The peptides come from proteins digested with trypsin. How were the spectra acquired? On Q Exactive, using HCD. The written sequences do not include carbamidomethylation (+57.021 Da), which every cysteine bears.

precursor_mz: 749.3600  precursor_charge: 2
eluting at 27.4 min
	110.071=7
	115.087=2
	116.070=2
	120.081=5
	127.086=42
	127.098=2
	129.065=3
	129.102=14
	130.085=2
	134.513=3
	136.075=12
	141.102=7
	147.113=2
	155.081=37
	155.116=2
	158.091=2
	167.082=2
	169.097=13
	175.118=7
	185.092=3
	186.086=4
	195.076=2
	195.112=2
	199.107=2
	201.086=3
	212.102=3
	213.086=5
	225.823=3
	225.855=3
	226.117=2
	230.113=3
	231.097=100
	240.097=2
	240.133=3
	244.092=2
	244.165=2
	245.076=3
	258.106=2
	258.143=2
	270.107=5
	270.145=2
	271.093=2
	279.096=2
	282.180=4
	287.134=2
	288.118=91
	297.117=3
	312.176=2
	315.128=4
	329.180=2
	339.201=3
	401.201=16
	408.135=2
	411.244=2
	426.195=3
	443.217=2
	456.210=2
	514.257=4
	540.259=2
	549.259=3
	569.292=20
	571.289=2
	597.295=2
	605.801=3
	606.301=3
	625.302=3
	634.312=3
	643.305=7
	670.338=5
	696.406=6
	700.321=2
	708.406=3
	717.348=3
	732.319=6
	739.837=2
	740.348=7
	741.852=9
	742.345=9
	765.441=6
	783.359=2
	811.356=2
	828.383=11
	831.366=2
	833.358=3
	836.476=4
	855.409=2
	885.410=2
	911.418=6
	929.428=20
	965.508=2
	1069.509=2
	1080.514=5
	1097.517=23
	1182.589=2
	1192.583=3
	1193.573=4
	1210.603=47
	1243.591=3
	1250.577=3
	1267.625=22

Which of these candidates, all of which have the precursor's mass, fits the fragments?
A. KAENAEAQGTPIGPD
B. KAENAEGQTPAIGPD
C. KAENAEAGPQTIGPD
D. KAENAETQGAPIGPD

KAENAEGQTPAIGPD, option B. Series b and y, matched ions: 14 for A, 19 for B, 14 for C and 16 for D.

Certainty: very high, 98%
Marked peaks:
mz,ion
127.086,int(GP-28)
141.102,int(PA-28)
155.081,int(GP)
158.091,int(NA-28)
169.097,int(PA)
186.086,int(NA)
199.107,int(TP)
201.086,int(AE)
212.102,int(QT-18)
213.086,y2-18
230.113,int(QT)
231.097,y2
240.097,int(AEG-18)
244.092,int(EN)
258.106,int(AEG)
270.107,y3-18
270.145,int(TPA)
282.180,int(PAI)
287.134,int(GQT)
288.118,y3
297.117,int(AEN-18)
315.128,int(AEN)
329.180,b3
339.201,int(PAIG)
401.201,y4
426.195,b4-17
443.217,b4
456.210,b9-18(2+)
514.257,b5
540.259,b11-18(2+)
549.259,b11(2+)
569.292,y6
597.295,b12-17(2+)
605.801,b12(2+)
606.301,b12(2+) iso1
625.302,b6-18
634.312,b13(2+)
643.305,b6
670.338,y7
700.321,b7
740.348,prec-18(2+)
811.356,b8-17
828.383,b8
855.409,y9
911.418,b9-18
929.428,b9
1097.517,b11
1192.583,b12-18
1193.573,b12-17
1210.603,b12
1250.577,b13-17
1267.625,b13